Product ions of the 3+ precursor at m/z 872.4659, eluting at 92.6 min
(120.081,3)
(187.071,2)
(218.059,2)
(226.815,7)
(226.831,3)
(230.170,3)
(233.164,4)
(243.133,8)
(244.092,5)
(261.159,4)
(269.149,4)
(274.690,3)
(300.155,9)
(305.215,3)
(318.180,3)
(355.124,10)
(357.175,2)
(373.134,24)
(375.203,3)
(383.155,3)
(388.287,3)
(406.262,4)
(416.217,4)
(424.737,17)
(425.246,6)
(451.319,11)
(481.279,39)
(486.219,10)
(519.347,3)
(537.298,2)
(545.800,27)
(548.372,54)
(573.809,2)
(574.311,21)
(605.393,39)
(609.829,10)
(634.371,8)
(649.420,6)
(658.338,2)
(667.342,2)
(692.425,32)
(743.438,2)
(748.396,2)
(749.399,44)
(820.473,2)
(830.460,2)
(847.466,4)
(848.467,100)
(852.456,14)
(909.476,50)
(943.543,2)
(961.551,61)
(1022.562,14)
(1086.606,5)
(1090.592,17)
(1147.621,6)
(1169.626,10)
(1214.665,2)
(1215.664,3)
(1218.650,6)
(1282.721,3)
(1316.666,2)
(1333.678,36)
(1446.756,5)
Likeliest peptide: (+304.21)-TLDDVIEGADIFLGC(+57.02)SGPK(+304.21)
Probability correct: 99%
Lower-ranked matches: none
Modifications: a TMTpro tag on the N-terminus, carbamidomethylation on C15 and a TMTpro tag on K19 | Monoisotopic mass: 2614.3810 Da | Intensity explained: 75% | Backbone bonds with an ion: 18 of 18 | Observed mass: 2614.376 Da | Order not shown by the fragments: none
Fragment matches: 451.319 (y1) | 548.372 (y2) | 274.690 (y2++) | 605.393 (y3) | 692.425 (y4) | 852.456 (y5) | 909.476 (y6) | 1022.562 (y7) | 1169.626 (y8) | 1282.721 (y9) | 406.262 (b1) | 519.347 (b2) | 634.371 (b3) | 749.399 (b4) | 848.467 (b5) | 961.551 (b6) | 1090.592 (b7) | 1147.621 (b8) | 1218.650 (b9) | 1333.678 (b10) | 1446.756 (b11) | 830.460 (b5-H2O) | 943.543 (b6-H2O) | 820.473 (a5) | 187.071 (internal EG) | 218.059 (internal GC(+57.02)) | 233.164 (internal IF-CO) | 243.133 (internal IE) | 244.092 (internal GAD) | 261.159 (internal IF) | 300.155 (internal IEG) | 318.180 (internal FLG) | 357.175 (internal GADI) | 373.134 (internal EGAD) | 120.081 (F immonium) | 305.215 (tag ion)

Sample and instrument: Digested with trypsin. Run on Orbitrap Fusion Lumos.